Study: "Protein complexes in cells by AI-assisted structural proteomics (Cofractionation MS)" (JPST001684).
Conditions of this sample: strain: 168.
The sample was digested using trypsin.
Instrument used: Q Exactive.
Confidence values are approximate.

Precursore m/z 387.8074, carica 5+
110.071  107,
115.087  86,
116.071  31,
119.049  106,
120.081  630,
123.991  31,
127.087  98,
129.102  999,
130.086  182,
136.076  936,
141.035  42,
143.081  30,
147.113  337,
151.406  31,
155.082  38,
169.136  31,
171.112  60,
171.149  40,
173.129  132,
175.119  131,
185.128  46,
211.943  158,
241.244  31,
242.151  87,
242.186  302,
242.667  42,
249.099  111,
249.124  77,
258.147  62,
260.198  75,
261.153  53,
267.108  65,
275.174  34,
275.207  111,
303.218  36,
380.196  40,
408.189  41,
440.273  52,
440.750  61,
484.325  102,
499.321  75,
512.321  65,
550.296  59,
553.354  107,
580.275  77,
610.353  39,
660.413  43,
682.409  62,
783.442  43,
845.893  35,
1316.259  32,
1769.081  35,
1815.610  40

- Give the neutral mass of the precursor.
  1934.001 Da; that is (m/z − 1.00728) times 5.

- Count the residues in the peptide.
  Peptide length = 17 residues.

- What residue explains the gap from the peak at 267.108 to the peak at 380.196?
  The spacing of 113.088 matches leucine or isoleucine (L/I), whose residue mass is 113.084.

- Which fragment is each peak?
  y(1)-H2O 129.10; imm(Y) 136.08; y(1) 147.11; y(1)-NH3 130.09; b(2)-H2O 249.10; imm(H) 110.07; y(4) 553.35; b(5) 580.28; b(2) 267.11; y(5) 682.41; y(7)^2+ 440.75; y(3) 440.27; y(6) 783.44; b(3) 380.20; y(2) 303.22

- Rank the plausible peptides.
  EHLEALAAYGPTELHRK
Probability correct: 0.99

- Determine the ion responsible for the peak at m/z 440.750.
  m/z 440.750 is identified as y(7)^2+, representing the last 7 residues (PTELHRK), charge 2+.